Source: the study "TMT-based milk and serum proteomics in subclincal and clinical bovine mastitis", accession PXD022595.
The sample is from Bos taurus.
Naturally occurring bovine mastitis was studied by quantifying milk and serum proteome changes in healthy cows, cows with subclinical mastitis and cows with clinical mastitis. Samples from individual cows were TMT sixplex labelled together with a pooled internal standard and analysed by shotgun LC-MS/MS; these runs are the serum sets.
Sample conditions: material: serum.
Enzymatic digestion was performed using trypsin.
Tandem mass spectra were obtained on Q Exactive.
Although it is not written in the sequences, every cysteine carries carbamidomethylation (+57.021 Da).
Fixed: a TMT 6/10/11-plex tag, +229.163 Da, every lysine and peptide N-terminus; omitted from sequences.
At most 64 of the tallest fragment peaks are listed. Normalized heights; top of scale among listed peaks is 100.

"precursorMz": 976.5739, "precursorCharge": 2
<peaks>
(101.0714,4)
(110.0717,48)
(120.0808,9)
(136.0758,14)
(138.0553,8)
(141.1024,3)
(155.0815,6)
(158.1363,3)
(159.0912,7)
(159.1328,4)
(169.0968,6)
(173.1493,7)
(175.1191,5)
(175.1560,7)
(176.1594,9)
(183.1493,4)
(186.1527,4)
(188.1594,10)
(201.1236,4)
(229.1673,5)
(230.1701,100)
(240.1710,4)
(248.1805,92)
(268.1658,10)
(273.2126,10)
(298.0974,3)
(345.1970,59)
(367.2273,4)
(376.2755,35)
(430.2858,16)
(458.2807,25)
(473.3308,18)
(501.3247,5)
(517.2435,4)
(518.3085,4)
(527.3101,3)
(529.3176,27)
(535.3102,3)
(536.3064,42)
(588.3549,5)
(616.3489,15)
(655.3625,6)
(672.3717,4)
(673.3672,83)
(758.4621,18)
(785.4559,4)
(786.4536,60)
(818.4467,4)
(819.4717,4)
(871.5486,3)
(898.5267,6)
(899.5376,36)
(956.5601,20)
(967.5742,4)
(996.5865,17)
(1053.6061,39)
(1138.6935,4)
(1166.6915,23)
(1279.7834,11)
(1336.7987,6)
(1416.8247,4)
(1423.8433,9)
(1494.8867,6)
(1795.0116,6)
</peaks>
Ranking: {"DIASGLIGPLIHCK": "99%"}
Modifications: only the fixed ones
Formula: C82[13C]8H152N20[15N]2O23S
Matched intensity: 72%
Bond coverage: 13 of 13
Order not shown by the fragments: none
Assignments: 110.07 Imm-H | 155.08 internal-GP | 230.17 cleaved tag | 268.17 internal-IGP | 298.10 internal-HC | 345.20 b1 | 376.28 y1 | 430.29 a2 | 458.28 b2 | 501.32 a3 | 527.31 y7^2+ | 529.32 b3 | 536.31 y2 | 588.35 a4 | 616.35 b4 | 655.36 b5-18 | 673.37 b5 | 758.46 a6 | 786.45 b6 | 871.55 a7 | 899.54 b7 | 956.56 b8 | 967.57 p-18^2+ | 996.59 y6 | 1053.61 b9 | 1166.69 b10 | 1279.78 b11 | 1336.80 y10 | 1416.82 b12 | 1423.84 y11